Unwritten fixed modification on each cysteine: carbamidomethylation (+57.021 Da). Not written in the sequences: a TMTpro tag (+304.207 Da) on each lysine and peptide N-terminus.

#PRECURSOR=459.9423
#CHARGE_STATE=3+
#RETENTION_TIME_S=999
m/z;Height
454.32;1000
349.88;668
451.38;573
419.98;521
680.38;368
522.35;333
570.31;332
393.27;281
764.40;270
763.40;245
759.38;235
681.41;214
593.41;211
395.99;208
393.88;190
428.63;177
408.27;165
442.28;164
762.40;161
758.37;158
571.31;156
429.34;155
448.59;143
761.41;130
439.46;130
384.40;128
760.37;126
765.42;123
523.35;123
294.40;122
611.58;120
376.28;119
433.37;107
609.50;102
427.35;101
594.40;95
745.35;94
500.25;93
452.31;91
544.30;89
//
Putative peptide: QHQSAAK
How sure: almost certain, 99%
Mods: only the fixed ones | Mass error: +2.1 ppm | Matched intensity: 54% | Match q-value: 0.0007
Annotated peaks: b3++ = 349.88, b4++ = 393.27, b5++ = 428.63, b1 or y1-H2O = 433.37, y1 = 451.38, y1 13C = 452.31, precursor-H2O+++ = 454.32, y2 = 522.35, y2 13C = 523.35, b2 = 570.31, b2 13C = 571.31, y3 = 593.41, y3 13C = 594.40, y4 = 680.38, y4 13C = 681.41

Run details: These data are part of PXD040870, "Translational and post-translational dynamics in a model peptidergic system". This one is from Rattus norvegicus. Experimental condition: strain: Sprague Dawley; material: supraoptic nucleus (neuronal cell bodies); group: treatments mixed within TMT plex: control and 48 h water deprivation; fraction: 12. Enzymatic digestion was performed using trypsin. For these measurements the instrument was Orbitrap Fusion Lumos and fragmentation was done by CID. Fragment tolerance: 0.5 m/z.